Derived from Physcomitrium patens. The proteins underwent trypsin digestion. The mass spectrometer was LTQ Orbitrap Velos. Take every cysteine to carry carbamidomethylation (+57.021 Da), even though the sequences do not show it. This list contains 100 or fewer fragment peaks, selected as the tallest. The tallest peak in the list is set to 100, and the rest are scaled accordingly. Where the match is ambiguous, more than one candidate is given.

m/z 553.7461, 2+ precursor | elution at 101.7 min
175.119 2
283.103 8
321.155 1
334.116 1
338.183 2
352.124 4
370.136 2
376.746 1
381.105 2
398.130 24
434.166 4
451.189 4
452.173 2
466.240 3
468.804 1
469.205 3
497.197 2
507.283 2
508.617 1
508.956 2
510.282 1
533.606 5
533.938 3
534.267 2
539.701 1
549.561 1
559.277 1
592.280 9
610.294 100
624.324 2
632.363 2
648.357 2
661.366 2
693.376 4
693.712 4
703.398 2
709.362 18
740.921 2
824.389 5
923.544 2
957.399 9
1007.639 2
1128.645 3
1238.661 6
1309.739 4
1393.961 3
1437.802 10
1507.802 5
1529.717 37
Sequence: [-17.0265]-QGNDVGSQYR (very high)
Monoisotopic mass: 1105.4789 Da; Precursor mass error: -1.1 ppm; Explained intensity: 57%; Backbone bonds with an ion: 6 of 9; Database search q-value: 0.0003; Order not shown by the fragments: Q1-N3, G6-S7
Assignments: y5 610.294 | b4 398.130 | y6 709.362 | y5-18 592.280 | b3 283.103 | y7 824.389 | a5 469.205 | y3 466.240 | y2 338.183 | b4-17 381.105 | a4 370.136 | b5 497.197 | y1 175.119 | y2-17 321.155